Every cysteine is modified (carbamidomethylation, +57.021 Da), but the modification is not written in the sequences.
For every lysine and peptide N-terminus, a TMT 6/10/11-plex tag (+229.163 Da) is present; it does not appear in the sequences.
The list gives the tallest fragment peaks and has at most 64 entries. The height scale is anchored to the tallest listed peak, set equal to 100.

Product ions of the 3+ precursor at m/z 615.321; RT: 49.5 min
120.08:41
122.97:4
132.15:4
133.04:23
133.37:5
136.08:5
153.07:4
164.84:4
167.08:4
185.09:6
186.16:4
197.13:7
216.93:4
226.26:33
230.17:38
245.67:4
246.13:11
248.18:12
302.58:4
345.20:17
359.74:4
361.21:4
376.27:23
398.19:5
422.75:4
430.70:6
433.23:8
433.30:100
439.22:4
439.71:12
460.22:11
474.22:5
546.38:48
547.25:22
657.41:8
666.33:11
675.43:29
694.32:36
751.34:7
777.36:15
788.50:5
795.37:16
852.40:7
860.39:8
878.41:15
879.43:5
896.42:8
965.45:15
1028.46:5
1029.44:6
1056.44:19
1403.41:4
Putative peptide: N[+0.9840]DSFTTCIELGK
Match confidence: 0.99
Alternatives: none
Modified residues: deamidation on N1 | Chemical formula: C74[13C]8H132N16[15N]2O27S | Theoretical neutral mass: 1842.9439 Da | Matched intensity: 69% | Bonds covered: 11 of 11 | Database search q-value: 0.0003 | Taxon: Homo sapiens | Neutral mass: 1842.941 Da | Order not shown by the fragments: none
Labelled peaks: imm F 120.08 | imm C(cam) 133.04 | intact tag 230.17 | b1 345.20 | y1 376.27 | y2 433.30 | b2 460.22 | y3 546.38 | b3 547.25 | y4-H2O 657.41 | a4 666.33 | y4 675.43 | b4 694.32 | b5-H2O 777.36 | y5 788.50 | b5 795.37 | b6-H2O 878.41 | b6 896.42 | a7 1028.46 | b7 1056.44

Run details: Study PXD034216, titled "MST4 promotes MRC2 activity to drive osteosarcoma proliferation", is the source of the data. The analysed material came from Homo sapiens. Sample conditions: strain: SaOS-2; material: osteosarcoma cells; tmt mix: MST4 overexpression and empty vector control, three replicates each. Enzyme used for proteolysis: trypsin. The fragmentation method was HCD, and the measurements were made on Orbitrap Fusion.